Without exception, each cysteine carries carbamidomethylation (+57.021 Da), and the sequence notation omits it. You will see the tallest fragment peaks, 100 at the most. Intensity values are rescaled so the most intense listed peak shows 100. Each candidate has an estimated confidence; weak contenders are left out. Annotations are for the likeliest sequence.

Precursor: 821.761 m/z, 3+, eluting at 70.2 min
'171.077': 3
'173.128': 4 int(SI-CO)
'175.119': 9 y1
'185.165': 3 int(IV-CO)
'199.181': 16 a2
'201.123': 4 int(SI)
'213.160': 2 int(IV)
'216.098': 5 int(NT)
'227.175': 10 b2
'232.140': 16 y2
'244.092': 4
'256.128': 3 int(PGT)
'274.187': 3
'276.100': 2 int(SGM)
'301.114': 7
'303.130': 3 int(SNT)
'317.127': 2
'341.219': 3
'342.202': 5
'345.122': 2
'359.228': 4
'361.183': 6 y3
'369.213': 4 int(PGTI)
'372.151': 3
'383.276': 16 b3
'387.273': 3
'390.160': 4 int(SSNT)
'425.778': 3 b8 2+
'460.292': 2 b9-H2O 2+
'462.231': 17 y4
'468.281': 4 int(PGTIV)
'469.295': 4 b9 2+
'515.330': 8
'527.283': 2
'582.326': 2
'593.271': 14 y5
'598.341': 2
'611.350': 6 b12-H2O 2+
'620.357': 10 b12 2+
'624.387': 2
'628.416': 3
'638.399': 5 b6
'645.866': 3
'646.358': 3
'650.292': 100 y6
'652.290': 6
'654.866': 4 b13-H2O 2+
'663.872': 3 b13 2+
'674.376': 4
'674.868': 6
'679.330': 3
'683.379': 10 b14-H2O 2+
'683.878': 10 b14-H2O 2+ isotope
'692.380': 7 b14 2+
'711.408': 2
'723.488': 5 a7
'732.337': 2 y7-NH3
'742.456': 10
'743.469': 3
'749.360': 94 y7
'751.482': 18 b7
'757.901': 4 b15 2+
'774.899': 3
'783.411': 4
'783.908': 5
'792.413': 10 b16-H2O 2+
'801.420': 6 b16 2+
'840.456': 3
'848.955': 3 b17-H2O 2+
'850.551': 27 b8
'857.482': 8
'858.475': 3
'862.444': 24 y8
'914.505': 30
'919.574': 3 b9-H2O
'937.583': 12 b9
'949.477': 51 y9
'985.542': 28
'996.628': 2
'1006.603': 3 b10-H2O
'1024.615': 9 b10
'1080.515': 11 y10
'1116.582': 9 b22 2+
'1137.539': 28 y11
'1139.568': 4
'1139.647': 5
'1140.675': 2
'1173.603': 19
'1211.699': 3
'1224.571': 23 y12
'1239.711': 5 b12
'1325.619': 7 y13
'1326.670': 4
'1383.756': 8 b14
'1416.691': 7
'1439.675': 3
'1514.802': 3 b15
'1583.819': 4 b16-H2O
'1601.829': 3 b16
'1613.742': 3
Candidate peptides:
* LIRPGTIVSSNTSGMSIVGMTEGR (0.99)
Chemical formula: C102H179N31O35S2; Calculated monoisotopic mass: 2462.2621 Da; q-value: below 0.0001; From protein: 3-hydroxyacyl-CoA dehydrogenase (MXAN_5136, Q1D233); Species: Myxococcus xanthus; Measured neutral mass: 2462.261 Da; Order taken from the database: P4-T6
Likely co-fragmented peptide: LLDQGMAGDNIGALVR [z=2] - 274.187 = y2 | 342.202 = b3 | 387.273 = y3 | 515.330 = y5 | 527.283 = b5 | 628.416 = y6 | 742.456 = y7 | 857.482 = y8 | 914.505 = y9 | 985.542 = y10 | 1173.603 = y12 | 1416.691 = y14

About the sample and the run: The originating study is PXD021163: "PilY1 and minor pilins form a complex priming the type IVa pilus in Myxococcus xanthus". Origin (species): Myxococcus xanthus DK 1622. The proteins had been digested by trypsin. Instrument for these spectra: Q Exactive.